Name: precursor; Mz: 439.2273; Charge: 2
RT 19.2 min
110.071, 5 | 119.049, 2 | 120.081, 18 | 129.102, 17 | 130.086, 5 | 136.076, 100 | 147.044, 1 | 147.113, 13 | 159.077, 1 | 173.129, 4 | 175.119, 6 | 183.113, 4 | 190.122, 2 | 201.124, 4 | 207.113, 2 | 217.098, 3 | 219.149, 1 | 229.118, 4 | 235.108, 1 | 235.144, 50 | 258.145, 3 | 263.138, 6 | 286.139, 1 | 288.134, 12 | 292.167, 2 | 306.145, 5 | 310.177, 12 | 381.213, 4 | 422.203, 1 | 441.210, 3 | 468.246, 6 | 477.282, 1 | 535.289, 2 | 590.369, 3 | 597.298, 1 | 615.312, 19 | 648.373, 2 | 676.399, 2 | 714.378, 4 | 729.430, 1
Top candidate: YVFSAYK (0.99)
Chemical formula: C44H60N8O11
Mass error: +2.2 ppm
Bond coverage: 6 of 6
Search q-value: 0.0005
Source protein: Polynucleotide 5'-hydroxyl-kinase NOL9 (NOL9, Q5SY16)
Fragment annotation: 120.081 imm. F, 129.102 y1-H2O, 130.086 y1-NH3, 136.076 imm. Y, 147.113 y1, 159.077 internal SA, 207.113 internal FS-CO, 217.098 internal FS-H2O, 235.108 internal FS, 235.144 a2, 263.138 b2, 288.134 internal FSA-H2O, 292.167 y2-H2O, 306.145 internal FSA, 310.177 y2, 381.213 y3, 468.246 y4, 597.298 y5-H2O, 615.312 y5, 714.378 y6

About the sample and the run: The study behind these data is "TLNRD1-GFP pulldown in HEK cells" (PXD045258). The sample under study is from Homo sapiens. Proteolysis: trypsin. MS2 spectra: HCD, acquired on Orbitrap Fusion Lumos.